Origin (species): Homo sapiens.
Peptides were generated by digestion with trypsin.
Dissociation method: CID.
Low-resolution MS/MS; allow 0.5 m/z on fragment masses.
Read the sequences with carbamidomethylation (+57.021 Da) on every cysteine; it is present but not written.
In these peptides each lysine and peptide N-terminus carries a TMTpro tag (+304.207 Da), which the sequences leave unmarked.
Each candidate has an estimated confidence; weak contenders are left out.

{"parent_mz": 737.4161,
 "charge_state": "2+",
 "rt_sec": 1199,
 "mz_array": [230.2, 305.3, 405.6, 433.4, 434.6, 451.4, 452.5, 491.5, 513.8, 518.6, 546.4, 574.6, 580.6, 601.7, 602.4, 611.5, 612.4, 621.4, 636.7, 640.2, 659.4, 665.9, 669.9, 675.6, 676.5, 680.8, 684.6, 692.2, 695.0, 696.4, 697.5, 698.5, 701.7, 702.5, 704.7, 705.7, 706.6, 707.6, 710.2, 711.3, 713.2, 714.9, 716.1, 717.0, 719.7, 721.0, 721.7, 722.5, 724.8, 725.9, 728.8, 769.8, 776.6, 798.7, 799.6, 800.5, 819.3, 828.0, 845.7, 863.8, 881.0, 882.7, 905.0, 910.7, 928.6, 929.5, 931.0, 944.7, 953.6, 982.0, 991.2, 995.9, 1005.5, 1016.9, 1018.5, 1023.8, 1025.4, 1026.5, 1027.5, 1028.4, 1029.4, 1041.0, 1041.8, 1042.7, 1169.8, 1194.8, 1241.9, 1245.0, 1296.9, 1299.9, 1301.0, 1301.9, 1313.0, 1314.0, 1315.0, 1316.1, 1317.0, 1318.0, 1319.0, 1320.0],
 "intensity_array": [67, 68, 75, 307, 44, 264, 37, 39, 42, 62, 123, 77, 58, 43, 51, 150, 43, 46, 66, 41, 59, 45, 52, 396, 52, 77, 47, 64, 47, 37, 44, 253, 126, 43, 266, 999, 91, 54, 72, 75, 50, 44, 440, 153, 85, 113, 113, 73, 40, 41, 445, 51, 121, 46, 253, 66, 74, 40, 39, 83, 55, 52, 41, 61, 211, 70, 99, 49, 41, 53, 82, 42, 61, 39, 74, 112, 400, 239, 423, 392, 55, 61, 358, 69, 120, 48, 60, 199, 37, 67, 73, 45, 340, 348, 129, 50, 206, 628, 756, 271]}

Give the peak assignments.
451.4 -> y1, 611.5 -> y2, 698.5 -> y3, 799.6 -> y4, 928.6 -> y5, 1041.8 -> y6, 433.4 -> b1, 546.4 -> b2, 675.6 -> b3, 776.6 -> b4, 845.7 -> b5-H2O, 1023.8 -> b6 or y6-H2O, 728.8 -> prec-H2O^2, 452.5 -> y1+i, 612.4 -> y2+i, 676.5 -> b3+i, 800.5 -> y4+i, 929.5 -> y5+i, 1042.7 -> y6+i

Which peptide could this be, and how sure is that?
QLETSCK - 99%

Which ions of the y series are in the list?
y1, y2, y3, y4, y5 and y6.

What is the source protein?
Structural maintenance of chromosomes protein 5 (SMC5, Q8IY18), residues 224 to 230.

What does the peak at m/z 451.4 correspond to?
The peak at m/z 451.4 belongs to y1, i.e. the last residue (K), charge 1+.

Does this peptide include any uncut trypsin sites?
Zero.